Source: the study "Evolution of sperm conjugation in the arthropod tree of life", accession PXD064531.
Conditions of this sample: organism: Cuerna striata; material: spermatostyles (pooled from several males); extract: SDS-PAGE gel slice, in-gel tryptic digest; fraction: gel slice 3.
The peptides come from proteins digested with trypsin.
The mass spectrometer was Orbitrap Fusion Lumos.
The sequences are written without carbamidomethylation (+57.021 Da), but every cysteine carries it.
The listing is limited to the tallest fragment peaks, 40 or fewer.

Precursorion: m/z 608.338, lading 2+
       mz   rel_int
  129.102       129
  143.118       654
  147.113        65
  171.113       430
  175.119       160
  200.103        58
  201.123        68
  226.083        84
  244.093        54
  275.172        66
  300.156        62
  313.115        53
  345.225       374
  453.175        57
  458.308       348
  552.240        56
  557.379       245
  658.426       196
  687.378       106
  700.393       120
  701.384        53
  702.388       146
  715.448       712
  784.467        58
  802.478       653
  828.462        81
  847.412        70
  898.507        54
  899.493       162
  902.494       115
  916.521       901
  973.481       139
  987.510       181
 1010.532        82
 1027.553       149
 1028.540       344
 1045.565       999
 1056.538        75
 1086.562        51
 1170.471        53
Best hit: AVENSGTVIGLR, 99%
Calculated mass: 1214.6619 Da
Matched intensity: 79%
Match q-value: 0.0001
What each peak is: y10 = 1045.57; y9 = 916.52; y7 = 715.45; a2 = 143.12; y8 = 802.48; b2 = 171.11; y3 = 345.23; y4 = 458.31; y10-NH3 = 1028.54; y5 = 557.38; y6 = 658.43; y9-NH3 = 899.49; y1 = 175.12; y10-H2O = 1027.55; internal EN-H2O = 226.08; internal TV = 201.12; b3 = 300.16; y8-H2O = 784.47; y9-H2O = 898.51; internal EN = 244.09